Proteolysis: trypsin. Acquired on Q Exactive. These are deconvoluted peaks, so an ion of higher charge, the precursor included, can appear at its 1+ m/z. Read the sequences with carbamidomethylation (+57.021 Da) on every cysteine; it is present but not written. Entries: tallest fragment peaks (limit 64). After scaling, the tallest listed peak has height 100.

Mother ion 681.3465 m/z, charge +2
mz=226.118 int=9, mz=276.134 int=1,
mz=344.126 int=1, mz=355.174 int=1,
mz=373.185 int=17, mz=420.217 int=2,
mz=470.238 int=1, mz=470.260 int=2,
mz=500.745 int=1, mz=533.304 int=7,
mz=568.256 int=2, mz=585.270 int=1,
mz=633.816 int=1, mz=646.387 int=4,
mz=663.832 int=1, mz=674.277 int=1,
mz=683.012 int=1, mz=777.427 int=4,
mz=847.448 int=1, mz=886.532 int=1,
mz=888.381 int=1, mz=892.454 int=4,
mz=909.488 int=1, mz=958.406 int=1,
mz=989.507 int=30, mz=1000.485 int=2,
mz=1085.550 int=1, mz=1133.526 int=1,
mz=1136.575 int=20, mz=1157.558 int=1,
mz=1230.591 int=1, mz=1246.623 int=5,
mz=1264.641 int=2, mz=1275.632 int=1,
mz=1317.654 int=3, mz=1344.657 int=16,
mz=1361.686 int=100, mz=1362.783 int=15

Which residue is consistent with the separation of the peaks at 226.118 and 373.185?
The distance between the peaks is 147.067, which fits the residue mass of phenylalanine (F), 147.068.

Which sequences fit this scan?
{"PQFPDMILSASR": "99%"}

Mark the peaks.
b2 226.118
int QF 276.134
int PDM 344.126
b3-H2O 355.174
b3 373.185
y4 420.217
b4 470.238
y5 533.304
b5 585.270
y6 646.387
y7 777.427
y8 892.454
y9 989.507
y10 1136.575
y11-H2O 1246.623
y11 1264.641
precursor 1361.686

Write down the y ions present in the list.
y4, y5, y6, y7, y8, y9, y10 and y11.

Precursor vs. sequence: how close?
m/z calculated: 681.3477. Resulting error: -1.8 ppm.

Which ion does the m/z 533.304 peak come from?
Assignment for m/z 533.304: y5, i.e. the last 5 residues (LSASR), charge 1+.